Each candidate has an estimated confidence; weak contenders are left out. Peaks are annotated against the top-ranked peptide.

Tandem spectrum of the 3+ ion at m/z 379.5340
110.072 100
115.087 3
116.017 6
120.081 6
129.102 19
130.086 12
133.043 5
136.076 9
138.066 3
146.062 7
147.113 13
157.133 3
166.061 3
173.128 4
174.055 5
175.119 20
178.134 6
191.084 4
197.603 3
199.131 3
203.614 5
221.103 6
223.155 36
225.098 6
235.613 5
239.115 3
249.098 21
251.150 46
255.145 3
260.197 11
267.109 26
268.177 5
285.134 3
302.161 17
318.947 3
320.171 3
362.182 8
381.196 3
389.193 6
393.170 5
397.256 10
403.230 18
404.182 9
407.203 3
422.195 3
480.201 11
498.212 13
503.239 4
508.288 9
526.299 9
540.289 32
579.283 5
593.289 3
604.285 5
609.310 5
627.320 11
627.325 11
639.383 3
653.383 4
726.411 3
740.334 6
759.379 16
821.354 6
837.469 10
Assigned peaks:
  147.113 y1 +K
  260.197 y2 +L
  397.256 y3 +H
  199.131 y3++
  526.299 y4 +E
  639.383 y5 +L
  726.411 y6 +S
  251.150 b2 +HI
  498.212 b4 +C[Carbamidomethyl]S
  740.334 b6 +LE
  129.102 y1-H2O
  130.086 y1-NH3
  508.288 y4-H2O
  393.170 b3-H2O
  480.201 b4-H2O
  593.289 b5-H2O
  223.155 a2
  239.115 int EH-CO
  249.098 int EH-H2O
  267.109 int EH
  110.072 H immonium
  133.043 C(cam) immonium
Assignment: HIC[Carbamidomethyl]SLEHLK - almost certain
Calculated monoisotopic mass: 1135.5808 Da; Precursor error: -0.6 ppm; Intensity explained: 56%; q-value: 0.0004; Peptide ends: one end was not made by the enzyme; Order not fixed by the main ion series: H1-I2

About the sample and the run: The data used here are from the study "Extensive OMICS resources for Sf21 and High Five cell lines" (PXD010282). The study's record names Spodoptera frugiperda and Trichoplusia ni. The sample: strain: Sf21; material: cells; extract: tryptic peptides, high pH reversed-phase prefractionated; method: MaxQuant Andromeda peak list, HCD FTMS. Digestion of the proteins employed trypsin. Peaks come from MaxQuant's processed lists, in which most multiply charged fragments are given as 1+.